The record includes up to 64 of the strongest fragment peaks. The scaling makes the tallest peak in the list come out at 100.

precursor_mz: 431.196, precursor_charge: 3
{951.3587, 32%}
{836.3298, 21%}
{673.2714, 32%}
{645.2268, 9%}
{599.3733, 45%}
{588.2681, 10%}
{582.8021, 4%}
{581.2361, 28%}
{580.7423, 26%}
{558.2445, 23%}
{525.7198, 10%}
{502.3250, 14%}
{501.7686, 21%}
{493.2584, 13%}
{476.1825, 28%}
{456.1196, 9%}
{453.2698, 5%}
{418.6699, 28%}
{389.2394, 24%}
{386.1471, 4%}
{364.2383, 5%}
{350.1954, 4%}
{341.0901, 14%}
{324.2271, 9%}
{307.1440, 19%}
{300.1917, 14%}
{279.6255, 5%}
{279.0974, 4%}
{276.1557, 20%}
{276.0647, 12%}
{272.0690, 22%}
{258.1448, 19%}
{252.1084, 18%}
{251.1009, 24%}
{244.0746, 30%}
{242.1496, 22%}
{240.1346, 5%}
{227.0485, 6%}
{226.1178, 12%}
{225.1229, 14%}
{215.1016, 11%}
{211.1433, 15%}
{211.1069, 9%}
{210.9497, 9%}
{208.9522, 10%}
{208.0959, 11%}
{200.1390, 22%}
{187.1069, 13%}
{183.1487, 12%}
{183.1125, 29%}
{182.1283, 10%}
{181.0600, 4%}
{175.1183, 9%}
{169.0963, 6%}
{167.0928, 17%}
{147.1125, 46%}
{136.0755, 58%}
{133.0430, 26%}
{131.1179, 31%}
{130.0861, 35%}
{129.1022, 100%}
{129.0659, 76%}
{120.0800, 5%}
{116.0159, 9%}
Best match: IQVDYDGH[Carbamidomethyl]C[Carbamidomethyl]K
Posterior probability: 75%
Measured neutral mass: 1290.566 Da
Fragment ions:
{951.3587, 32%} y7
{836.3298, 21%} y6
{673.2714, 32%} y5
{645.2268, 9%} ?
{599.3733, 45%} ?
{588.2681, 10%} ?
{582.8021, 4%} ?
{581.2361, 28%} y9-NH3^2+
{580.7423, 26%} y9-H2O^2+
{558.2445, 23%} y4
{525.7198, 10%} y8^2+
{502.3250, 14%} ?
{501.7686, 21%} ?
{493.2584, 13%} ?
{476.1825, 28%} y7^2+
{456.1196, 9%} ?
{453.2698, 5%} ?
{418.6699, 28%} y6^2+
{389.2394, 24%} ?
{386.1471, 4%} ?
{364.2383, 5%} ?
{350.1954, 4%} ?
{341.0901, 14%} ?
{324.2271, 9%} ?
{307.1440, 19%} y2
{300.1917, 14%} ?
{279.6255, 5%} y4^2+
{279.0974, 4%} ?
{276.1557, 20%} ?
{276.0647, 12%} ?
{272.0690, 22%} ?
{258.1448, 19%} ?
{252.1084, 18%} ?
{251.1009, 24%} ?
{244.0746, 30%} ?
{242.1496, 22%} b2
{240.1346, 5%} ?
{227.0485, 6%} ?
{226.1178, 12%} ?
{225.1229, 14%} b2-NH3
{215.1016, 11%} ?
{211.1433, 15%} ?
{211.1069, 9%} ?
{210.9497, 9%} ?
{208.9522, 10%} ?
{208.0959, 11%} ?
{200.1390, 22%} ?
{187.1069, 13%} ?
{183.1487, 12%} ?
{183.1125, 29%} ?
{182.1283, 10%} ?
{181.0600, 4%} ?
{175.1183, 9%} ?
{169.0963, 6%} ?
{167.0928, 17%} ?
{147.1125, 46%} y1
{136.0755, 58%} imm Y
{133.0430, 26%} imm C(cam)
{131.1179, 31%} ?
{130.0861, 35%} y1-NH3
{129.1022, 100%} y1-H2O
{129.0659, 76%} ?
{120.0800, 5%} ?
{116.0159, 9%} ?

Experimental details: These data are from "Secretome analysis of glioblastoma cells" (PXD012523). The analysed material came from Homo sapiens. Recorded for this sample: strain: LN308 glioblastoma cell line; material: conditioned medium (secretome); medium: serum-free DMEM; extract: ethanol-precipitated proteins, tryptic digest. Cleaved with trypsin. Tandem mass spectra were obtained on Q Exactive by means of HCD fragmentation.